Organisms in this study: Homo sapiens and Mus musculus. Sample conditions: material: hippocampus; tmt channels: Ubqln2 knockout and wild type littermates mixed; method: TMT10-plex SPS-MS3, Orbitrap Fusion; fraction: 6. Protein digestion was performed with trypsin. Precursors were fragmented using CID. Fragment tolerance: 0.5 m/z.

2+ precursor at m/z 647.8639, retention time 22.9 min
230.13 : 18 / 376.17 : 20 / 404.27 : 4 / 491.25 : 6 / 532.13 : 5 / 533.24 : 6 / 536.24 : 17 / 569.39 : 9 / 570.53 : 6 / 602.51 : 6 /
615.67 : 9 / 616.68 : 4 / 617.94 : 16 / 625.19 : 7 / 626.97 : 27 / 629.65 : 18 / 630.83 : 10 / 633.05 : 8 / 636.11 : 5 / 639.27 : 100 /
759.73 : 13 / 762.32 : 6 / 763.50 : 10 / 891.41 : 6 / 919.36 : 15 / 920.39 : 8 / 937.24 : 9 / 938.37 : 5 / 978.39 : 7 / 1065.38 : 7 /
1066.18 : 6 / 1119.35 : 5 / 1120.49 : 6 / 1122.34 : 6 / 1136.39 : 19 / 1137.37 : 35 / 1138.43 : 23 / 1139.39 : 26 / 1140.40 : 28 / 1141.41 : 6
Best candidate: [TMT6plex]-SSQNIC[Carbamidomethyl]K[TMT6plex] (confidence 0.95)
PTMs: a TMT 6/10/11-plex tag on the N-terminus, carbamidomethylation on C6 and a TMT 6/10/11-plex tag on K7; Monoisotopic mass: 1293.7117 Da; Precursor mass error: +1.2 ppm; Matched intensity: 34%; Bond coverage: 5 of 6; Precursor neutral mass: 1293.713 Da; Order taken from the database: N4-I5
Fragment ions:
376.17  y1 or a2
404.27  b2
532.13  b3
536.24  y2
639.27  precursor-H2O^2+
763.50  y4
919.36  b6
920.39  b6 isotope
978.39  y6